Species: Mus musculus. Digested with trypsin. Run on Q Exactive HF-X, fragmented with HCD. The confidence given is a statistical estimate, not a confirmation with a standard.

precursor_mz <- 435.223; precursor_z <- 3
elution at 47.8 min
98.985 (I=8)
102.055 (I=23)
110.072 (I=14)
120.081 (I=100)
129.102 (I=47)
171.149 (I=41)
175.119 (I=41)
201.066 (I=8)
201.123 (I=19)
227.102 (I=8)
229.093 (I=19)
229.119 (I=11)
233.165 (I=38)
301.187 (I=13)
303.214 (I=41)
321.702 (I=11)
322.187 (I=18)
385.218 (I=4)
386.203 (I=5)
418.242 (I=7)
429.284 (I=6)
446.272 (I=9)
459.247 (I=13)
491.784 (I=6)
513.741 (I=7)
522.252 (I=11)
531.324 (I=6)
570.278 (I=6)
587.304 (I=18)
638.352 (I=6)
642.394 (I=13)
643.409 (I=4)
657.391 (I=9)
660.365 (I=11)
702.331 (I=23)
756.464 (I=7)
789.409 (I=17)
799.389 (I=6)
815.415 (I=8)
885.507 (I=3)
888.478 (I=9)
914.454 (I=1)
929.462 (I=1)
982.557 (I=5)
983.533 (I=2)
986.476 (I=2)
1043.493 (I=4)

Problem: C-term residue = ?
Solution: Arginine, i.e. R.

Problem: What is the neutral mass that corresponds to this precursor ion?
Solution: 1302.647 Da, from (m/z − 1.00728) × 3.

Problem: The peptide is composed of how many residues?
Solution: Its length is 11 residues.

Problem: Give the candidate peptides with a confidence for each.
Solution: LFGGNLDQHFR
How sure: confident

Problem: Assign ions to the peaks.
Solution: 120.081 (imm. F), 175.119 (y1), 233.165 (a2), 702.331 (y5), 201.123 (int. LD-CO), 229.093 (int. GGN), 587.304 (y4), 322.187 (y2), 110.072 (imm. H), 459.247 (y3), 229.119 (int. LD), 522.252 (y9++), 815.415 (y6), 513.741 (y9-NH3++), 570.278 (y4-NH3), 1043.493 (y9), 986.476 (y8), 929.462 (y7)

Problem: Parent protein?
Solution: DNA polymerase subunit gamma-1 (Polg, P54099), residues 113 to 123.

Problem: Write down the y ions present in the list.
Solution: y1, y2, y3, y4, y5, y6, y7, y8 and y9.

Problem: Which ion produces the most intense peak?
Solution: At m/z 120.081: imm. F, corresponding to the immonium ion of phenylalanine.